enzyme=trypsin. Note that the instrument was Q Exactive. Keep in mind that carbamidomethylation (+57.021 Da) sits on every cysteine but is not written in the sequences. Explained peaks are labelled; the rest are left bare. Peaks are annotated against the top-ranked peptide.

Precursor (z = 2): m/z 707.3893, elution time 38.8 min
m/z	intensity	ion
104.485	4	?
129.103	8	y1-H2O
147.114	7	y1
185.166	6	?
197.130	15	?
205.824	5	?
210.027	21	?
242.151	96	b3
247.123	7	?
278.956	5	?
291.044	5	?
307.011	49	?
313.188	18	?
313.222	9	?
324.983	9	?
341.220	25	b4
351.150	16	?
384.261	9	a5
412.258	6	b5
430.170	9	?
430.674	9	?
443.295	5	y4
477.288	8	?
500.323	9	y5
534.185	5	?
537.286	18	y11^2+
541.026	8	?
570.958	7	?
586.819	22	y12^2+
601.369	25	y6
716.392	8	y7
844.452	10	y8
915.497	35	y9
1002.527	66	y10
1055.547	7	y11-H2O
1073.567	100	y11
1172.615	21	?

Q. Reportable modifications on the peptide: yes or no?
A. Modifications to report: none.

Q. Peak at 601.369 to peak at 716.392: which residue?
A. The interval measures 115.023 and matches aspartate (D), residue mass 115.027.

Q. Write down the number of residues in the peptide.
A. The peptide is 15 residues long.

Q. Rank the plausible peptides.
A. GALVASAQDTGPAKK, 99%

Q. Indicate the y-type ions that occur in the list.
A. y1, y4, y5, y6, y7, y8, y9, y10, y11 and y12.

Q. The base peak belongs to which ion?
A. m/z 1073.567 is due to y11, that is, the last 11 residues (ASAQDTGPAKK), charge 1+.

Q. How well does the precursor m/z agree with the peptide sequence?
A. Referenced to the computed m/z of 707.3884, the error is +1.2 ppm.